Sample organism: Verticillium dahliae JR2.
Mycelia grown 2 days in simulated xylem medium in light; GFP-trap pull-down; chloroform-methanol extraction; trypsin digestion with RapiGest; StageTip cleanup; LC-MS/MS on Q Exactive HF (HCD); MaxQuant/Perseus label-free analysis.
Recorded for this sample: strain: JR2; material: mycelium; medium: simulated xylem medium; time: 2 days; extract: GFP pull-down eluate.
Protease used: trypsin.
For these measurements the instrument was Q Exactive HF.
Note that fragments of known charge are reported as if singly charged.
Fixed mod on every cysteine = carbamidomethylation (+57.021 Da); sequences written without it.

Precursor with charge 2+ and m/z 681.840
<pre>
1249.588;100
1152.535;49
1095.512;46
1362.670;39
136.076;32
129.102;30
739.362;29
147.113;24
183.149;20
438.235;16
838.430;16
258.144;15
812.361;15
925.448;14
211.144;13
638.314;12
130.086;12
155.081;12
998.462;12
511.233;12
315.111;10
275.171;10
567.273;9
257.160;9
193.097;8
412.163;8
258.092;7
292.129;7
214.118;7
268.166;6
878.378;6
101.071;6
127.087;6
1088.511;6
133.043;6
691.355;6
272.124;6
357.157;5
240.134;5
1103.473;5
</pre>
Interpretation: LPGPCVTAEYQK
Confidence in the match: very high
PTMs: only the fixed ones
Share of listed intensity explained: 91%
Labelled peaks: 147.113 y1 | 275.171 y2 | 438.235 y3 | 567.273 y4 | 638.314 y5 | 739.362 y6 | 838.430 y7 | 998.462 y8 | 1095.512 y9 | 1152.535 y10 | 1249.588 y11 | 211.144 b2 | 268.166 b3 | 925.448 b9 | 1088.511 b10 | 129.102 y1-H2O | 130.086 y1-NH3 | 257.160 y2-H2O | 258.144 y2-NH3 | 183.149 a2 | 1362.670 prec | 127.087 internal PG-CO | 155.081 internal PG | 258.092 internal PC | 292.129 internal YQ | 315.111 internal GPC | 357.157 internal PCV | 412.163 internal PGPC | 511.233 internal PGPCV | 101.071 imm. Q | 133.043 imm. C(cam) | 136.076 imm. Y